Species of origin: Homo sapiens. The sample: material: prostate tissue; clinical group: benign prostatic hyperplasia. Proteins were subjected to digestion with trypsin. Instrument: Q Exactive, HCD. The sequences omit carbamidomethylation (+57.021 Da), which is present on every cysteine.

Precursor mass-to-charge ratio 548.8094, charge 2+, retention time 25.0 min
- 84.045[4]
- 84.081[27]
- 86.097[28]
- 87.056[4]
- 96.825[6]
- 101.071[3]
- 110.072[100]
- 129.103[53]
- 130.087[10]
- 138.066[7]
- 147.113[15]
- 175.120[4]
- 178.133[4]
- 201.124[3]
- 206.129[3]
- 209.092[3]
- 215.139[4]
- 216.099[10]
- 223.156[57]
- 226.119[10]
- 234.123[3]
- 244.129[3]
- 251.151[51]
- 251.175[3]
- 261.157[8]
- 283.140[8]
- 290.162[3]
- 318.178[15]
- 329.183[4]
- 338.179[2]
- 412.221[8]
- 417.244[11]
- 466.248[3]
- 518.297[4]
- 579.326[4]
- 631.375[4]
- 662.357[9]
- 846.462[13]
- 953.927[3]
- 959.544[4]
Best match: HLSQLTVGNK (near certain)
Mods: none; Formula: C47H81N15O15; Calculated monoisotopic mass: 1095.6037 Da; Precursor mass error: +0.5 ppm; Matched intensity: 88%; Bond coverage: 9 of 9; From protein: Acrosomal protein KIAA1210 (KIAA1210, Q9ULL0); Protein's organism: Homo sapiens; Observed mass: 1095.604 Da
Peak labels: imm Q-NH3 (84.045), imm K-NH3 (84.081), imm L/I (86.097), imm N (87.056), imm Q (101.071), imm H (110.072), y1-H2O (129.103), y1-NH3 (130.087), y1 (147.113), int(LS) (201.124), int(LT) (215.139), int(SQ) (216.099), a2 (223.156), y2-NH3 (244.129), b2 (251.151), y2 (261.157), b5(2+) (290.162), y3 (318.178), int(LSQ) (329.183), b3 (338.179), y4 (417.244), b4 (466.248), y5 (518.297), b5 (579.326), y6 (631.375), b6-H2O (662.357), y8 (846.462), y9 (959.544)